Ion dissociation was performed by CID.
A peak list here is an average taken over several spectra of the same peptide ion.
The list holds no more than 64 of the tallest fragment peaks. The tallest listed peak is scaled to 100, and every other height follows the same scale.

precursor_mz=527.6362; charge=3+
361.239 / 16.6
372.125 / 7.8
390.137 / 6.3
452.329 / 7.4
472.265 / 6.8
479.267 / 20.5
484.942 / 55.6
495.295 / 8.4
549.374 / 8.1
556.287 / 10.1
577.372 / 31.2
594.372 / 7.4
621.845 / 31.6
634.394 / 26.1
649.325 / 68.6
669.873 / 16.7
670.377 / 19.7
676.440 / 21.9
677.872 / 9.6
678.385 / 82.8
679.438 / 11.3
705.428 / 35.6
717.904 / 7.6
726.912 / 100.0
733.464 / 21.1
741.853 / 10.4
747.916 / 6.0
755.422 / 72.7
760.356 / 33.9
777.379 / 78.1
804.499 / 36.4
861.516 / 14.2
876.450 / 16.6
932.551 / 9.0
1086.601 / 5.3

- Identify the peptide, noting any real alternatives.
  - AGPLRPIVQC(cam)QTLK | very high, 99%

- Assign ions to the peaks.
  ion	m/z
y12++	726.912
y11++	678.385
y6+	777.379
y13++	755.422
y5+	649.325
y12+++	484.942
b8+	804.499
b7+	705.428
y6-NH3+	760.356
y10++	621.845
PLRPI internal	577.372
PLRPIV internal	676.440
y11-NH3++ isotope	670.377
y11-NH3++	669.873
y7+	876.450
y3+	361.239
b9+	932.551
b5+	495.295
C(cam)QT-H2O internal	372.125
y4-NH3+	472.265
C(cam)QT internal	390.137